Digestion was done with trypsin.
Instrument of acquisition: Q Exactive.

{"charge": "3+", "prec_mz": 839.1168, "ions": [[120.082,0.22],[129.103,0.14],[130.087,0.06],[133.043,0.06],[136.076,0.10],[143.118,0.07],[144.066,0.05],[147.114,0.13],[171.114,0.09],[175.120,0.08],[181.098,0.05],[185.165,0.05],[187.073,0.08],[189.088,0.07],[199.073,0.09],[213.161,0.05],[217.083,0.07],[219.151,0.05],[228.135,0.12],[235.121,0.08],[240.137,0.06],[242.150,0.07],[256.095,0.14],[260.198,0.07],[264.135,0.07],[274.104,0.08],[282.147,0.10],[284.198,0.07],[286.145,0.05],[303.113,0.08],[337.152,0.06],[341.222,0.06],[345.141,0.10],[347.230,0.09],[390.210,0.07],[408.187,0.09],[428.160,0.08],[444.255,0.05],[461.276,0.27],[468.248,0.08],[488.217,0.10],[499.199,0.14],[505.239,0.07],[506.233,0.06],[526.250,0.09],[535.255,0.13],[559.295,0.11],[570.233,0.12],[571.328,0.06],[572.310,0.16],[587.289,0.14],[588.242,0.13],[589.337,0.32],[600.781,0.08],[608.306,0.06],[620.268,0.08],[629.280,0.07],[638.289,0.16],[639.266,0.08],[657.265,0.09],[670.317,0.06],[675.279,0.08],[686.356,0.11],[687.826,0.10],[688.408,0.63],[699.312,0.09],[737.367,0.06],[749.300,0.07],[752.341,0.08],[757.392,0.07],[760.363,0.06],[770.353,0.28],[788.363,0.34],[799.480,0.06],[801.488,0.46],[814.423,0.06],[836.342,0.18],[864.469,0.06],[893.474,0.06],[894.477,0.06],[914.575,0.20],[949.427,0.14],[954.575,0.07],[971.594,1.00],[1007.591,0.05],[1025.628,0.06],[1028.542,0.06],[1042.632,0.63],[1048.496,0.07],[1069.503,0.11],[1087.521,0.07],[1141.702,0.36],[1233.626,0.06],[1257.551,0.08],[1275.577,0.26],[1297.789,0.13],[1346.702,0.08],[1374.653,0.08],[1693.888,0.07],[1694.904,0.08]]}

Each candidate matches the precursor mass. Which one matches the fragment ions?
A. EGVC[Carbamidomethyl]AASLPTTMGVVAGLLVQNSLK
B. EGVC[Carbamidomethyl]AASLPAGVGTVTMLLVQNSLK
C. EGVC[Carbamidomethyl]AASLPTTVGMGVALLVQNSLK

Option: A; peptide: EGVC[Carbamidomethyl]AASLPTTMGVVAGLLVQNSLK. Compare the matched b and y ions: 20 for A, 13 for B and 16 for C.

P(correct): 0.99
Ion assignments:
- 129.10: y1-H2O
- 130.09: y1-NH3
- 133.04: C(cam) immonium
- 143.12: internal VA-CO
- 147.11: y1
- 171.11: internal VA
- 185.17: internal LV-CO
- 187.07: b2
- 213.16: internal LV
- 228.14: internal VQ
- 242.15: internal AGL
- 260.20: y2
- 284.20: internal GLL
- 286.15: b3
- 303.11: internal C[Carbamidomethyl]AA
- 341.22: internal LVQ
- 347.23: y3
- 428.16: b4-H2O
- 444.26: y4-NH3
- 461.28: y4
- 488.22: internal PTTMG
- 499.20: b5-H2O
- 570.23: b6-H2O
- 571.33: y5-H2O
- 572.31: y5-NH3
- 587.29: internal PTTMGV
- 588.24: b6
- 589.34: y5
- 657.27: b7-H2O
- 675.28: b7
- 688.41: y6
- 770.35: b8-H2O
- 788.36: b8
- 801.49: y7
- 914.58: y8
- 954.58: y9-NH3
- 971.59: y9
- 1042.63: y10
- 1069.50: b11-H2O
- 1087.52: b11
- 1141.70: y11
- 1257.55: b13-H2O
- 1275.58: b13
- 1297.79: y13
- 1374.65: b14